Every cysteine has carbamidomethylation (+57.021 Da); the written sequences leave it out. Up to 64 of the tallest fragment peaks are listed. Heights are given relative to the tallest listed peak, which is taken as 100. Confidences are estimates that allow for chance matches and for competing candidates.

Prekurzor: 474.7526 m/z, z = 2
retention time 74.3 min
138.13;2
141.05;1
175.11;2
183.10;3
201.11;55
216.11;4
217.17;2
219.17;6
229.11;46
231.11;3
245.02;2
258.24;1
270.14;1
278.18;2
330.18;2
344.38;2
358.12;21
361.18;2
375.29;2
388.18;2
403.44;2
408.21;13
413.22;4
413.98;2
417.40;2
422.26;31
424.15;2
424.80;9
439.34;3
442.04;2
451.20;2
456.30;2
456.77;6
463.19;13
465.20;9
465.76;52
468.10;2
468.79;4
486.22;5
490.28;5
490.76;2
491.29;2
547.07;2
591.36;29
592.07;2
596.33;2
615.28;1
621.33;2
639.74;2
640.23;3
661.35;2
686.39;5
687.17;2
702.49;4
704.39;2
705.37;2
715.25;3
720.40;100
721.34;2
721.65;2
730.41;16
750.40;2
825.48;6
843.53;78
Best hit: DLEKPFLS
P(correct): 0.99
PTMs: none; Molecular formula: C44H69N9O14; Monoisotopic mass: 947.4964 Da; Mass error: -6.1 ppm; Protein match: EamA domain-containing protein (AB1Y20_014532, A0AB34IEM2); Protein positions: 423-430; Observed mass: 947.491 Da
Fragment annotation: y2 (219.17) | y4 (463.19) | y5 (591.36) | y6 (720.40) | b2 (229.11) | b3 (358.12) | b4 (486.22) | b6 (730.41) | b7 (843.53) | b7(2+) (422.26) | y7-H2O(2+) (408.21) | b7-H2O (825.48) | a2 (201.11) | p-H2O(2+) (465.76) | y6 iso1 (721.34)

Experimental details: Derived from Prymnesium parvum. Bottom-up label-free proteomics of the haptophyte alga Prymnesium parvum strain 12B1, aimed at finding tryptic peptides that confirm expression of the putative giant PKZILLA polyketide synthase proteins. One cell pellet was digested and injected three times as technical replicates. Conditions of this sample: strain: 12B1; material: lyophilized cell pellet; extract: tryptic peptides (urea/SDS lysate). Protease for the digest: trypsin. Spectra from Orbitrap Fusion, fragmentation method CID. Fragments were measured at unit resolution, so match them within 0.5 m/z.